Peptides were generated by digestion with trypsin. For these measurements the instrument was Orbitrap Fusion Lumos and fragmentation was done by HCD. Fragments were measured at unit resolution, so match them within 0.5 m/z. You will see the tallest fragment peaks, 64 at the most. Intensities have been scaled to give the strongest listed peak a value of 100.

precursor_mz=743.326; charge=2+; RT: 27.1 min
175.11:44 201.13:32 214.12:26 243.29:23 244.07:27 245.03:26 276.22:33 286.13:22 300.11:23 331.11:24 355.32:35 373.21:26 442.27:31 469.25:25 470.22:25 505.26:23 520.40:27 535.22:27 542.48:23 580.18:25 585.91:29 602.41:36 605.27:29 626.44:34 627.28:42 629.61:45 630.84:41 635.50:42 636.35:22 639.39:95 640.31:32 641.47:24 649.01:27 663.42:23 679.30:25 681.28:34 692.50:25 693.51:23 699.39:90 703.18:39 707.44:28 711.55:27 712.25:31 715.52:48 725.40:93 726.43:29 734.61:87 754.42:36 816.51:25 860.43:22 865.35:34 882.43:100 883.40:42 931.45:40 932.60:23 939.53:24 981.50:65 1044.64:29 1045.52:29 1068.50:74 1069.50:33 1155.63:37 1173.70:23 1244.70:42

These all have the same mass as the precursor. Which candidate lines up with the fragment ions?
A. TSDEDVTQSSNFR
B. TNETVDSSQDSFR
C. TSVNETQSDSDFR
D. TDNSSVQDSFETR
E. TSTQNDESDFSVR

D: TDNSSVQDSFETR. Matched b and y ions stand at 4 for A, 4 for B, 6 for C, 13 for D and 6 for E.

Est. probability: 99%
Annotated peaks: y1 at 175.11; y2 at 276.22; b3 at 331.11; b5 at 505.26; y4-17 or y9^2 at 535.22; y11^2 at 635.50; y5 at 639.39; y5 13C at 640.31; precursor-18^2 at 734.61; y6 at 754.42; y7 at 882.43; y7 13C at 883.40; y8 at 981.50; y9 at 1068.50; y9 13C at 1069.50; y10 at 1155.63